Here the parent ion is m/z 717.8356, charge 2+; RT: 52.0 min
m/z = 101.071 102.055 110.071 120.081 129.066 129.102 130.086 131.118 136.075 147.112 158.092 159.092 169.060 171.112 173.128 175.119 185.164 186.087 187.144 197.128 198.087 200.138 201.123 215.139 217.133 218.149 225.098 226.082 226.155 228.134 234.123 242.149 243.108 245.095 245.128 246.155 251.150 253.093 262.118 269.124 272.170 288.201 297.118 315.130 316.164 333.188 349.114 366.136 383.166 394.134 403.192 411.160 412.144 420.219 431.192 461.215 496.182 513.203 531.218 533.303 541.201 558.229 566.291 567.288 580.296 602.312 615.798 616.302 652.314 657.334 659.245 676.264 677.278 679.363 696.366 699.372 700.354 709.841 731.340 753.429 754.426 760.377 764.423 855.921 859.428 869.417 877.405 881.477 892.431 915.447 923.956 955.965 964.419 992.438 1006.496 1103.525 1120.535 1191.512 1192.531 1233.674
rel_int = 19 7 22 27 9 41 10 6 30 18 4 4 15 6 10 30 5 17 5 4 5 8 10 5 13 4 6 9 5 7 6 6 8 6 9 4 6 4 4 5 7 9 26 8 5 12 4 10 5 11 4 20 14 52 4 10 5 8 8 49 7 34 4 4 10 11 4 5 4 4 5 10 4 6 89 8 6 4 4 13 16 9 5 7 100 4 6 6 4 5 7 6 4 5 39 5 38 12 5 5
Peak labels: {"175.119": "y1 +R", "246.155": "y2 +A", "333.188": "y3 +S", "420.219": "y4 +S", "533.303": "y5 +I", "696.366": "y6 +Y", "859.428": "y7 +Y", "1006.496": "y8 +F", "1120.535": "y9 +N", "315.130": "b3 +EGQ", "158.092": "y1-NH3", "316.164": "y3-NH3", "403.192": "y4-NH3", "615.798": "y10-H2O²⁺", "169.060": "b2-H2O", "297.118": "b3-H2O", "411.160": "b4-H2O", "412.144": "b4-NH3", "558.229": "b5-H2O", "102.055": "a1", "173.128": "internal-IS-CO", "186.087": "internal-GQ", "201.123": "internal-IS", "234.123": "internal-NF-CO", "243.108": "internal-QN", "262.118": "internal-NF", "101.071": "imm. Q", "120.081": "imm. F", "136.075": "imm. Y", "616.302": "y10-H2O²⁺+i"}
Peptide call: EGQNFYYISSAR 0.99
Formula: C64H91N17O21 | Calculated monoisotopic mass: 1433.6575 Da | Precursor error: -0.6 ppm | Cleavages seen: 9 of 11 | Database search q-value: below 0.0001

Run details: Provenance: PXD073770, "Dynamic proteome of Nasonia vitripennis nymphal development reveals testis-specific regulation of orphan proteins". The origin of the sample is Nasonia vitripennis. The peptides result from digestion with trypsin. Data were collected on Q Exactive HF.